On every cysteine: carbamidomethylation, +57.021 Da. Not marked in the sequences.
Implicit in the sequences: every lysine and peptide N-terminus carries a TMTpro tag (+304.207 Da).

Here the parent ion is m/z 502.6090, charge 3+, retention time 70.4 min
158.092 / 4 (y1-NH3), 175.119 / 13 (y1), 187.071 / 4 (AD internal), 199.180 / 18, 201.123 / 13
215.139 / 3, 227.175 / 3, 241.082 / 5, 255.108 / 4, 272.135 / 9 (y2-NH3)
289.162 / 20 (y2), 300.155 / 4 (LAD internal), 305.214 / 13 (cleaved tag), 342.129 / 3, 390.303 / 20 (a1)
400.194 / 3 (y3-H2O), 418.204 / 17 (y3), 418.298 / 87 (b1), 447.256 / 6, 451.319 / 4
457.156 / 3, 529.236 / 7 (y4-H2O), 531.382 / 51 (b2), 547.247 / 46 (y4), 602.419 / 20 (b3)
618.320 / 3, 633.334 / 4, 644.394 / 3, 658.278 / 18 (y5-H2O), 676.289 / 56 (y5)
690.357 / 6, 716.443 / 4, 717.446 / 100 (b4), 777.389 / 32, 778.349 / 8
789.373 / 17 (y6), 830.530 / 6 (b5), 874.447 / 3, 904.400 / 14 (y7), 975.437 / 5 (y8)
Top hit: ILADLEEENR
Posterior probability: 0.99
Theoretical neutral mass: 1504.8058 Da
Precursor mass error: -0.4 ppm
Share of listed intensity explained: 81%
Backbone bonds with an ion: 9 of 9
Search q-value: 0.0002
Observed mass: 1504.805 Da
Order taken from the database: none

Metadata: The sample under study is from Rattus norvegicus. The sample: material: hippocampus; time: aged (70 weeks old at start); tmt mix: ethanol gavage and water gavage rats; fraction: 17. Enzyme used for proteolysis: trypsin. These spectra were measured on Q Exactive HF.